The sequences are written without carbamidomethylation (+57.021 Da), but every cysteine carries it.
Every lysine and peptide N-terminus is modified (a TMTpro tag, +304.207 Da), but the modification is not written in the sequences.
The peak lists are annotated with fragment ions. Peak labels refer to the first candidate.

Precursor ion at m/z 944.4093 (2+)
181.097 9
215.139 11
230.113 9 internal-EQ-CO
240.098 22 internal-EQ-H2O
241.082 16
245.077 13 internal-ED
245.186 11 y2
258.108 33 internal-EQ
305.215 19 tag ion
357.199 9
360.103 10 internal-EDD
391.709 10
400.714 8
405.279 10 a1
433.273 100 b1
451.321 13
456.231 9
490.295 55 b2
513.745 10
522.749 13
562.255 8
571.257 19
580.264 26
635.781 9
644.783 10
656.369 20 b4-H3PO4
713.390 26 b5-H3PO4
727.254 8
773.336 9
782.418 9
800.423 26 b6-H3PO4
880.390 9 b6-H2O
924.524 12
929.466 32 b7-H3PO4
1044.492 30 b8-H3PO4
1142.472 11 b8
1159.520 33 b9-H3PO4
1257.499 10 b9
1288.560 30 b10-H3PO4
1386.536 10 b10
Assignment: QGPS[+79.9663]GSEDDEQELL (prob. 99%)
Modified residues: phosphorylation on S4 | Molecular formula: C68[13C]7H120N17[15N]2O35P | Calculated monoisotopic mass: 1886.8107 Da | Protein: Sodium/hydrogen exchanger 8 (SLC9A8, Q9Y2E8) | Location: 568-581 | Precursor neutral mass: 1886.804 Da

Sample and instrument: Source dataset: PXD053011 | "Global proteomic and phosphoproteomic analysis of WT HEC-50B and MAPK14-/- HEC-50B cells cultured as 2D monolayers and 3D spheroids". Organism(s): Homo sapiens. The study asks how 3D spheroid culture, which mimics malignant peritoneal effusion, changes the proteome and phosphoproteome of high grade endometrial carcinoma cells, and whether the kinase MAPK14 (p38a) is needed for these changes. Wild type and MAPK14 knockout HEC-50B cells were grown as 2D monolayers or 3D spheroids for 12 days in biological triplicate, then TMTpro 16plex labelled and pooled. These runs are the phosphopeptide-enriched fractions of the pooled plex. Sample details: strain: HEC-50B; material: cells; time: 12 days culture; extract: phosphopeptides (Fe-NTA enrichment); mixed conditions: wild type and MAPK14 knockout, 2D monolayer and 3D spheroid; fraction: 1. Protease for the digest: trypsin. Acquired on Orbitrap Exploris 480 with HCD.